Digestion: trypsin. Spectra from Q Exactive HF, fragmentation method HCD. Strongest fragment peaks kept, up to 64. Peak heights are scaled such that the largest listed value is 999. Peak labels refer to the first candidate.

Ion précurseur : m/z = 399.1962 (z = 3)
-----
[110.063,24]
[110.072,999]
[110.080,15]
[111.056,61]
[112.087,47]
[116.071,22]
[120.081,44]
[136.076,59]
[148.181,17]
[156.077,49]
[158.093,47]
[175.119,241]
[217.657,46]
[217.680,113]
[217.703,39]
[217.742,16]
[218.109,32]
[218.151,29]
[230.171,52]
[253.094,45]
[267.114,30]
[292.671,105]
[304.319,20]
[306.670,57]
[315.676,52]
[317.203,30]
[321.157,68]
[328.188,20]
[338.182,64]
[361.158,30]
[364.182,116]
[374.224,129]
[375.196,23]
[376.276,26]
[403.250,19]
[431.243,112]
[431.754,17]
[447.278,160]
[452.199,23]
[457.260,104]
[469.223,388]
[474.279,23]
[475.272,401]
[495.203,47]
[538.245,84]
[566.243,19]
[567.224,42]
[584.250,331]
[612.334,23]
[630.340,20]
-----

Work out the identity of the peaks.
175.119 (y1); 338.182 (y2); 469.223 (y3); 584.250 (y4); 361.158 (y5++); 317.203 (b1); 374.224 (b2); 475.272 (b3); 612.334 (b4); 306.670 (b4++); 364.182 (b5++); 158.093 (y1-NH3); 321.157 (y2-NH3); 452.199 (y3-NH3); 566.243 (y4-H2O); 567.224 (y4-NH3); 457.260 (b3-H2O); 447.278 (a3); 253.094 (internal HN[+0.9840]); 110.072 (H immonium); 112.087 (R-NH3 immonium); 136.076 (Y immonium); 230.171 (intact tag)

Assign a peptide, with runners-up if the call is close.
- [+229.1629]-SGTHN[+0.9840]MYR (almost certain, 99%)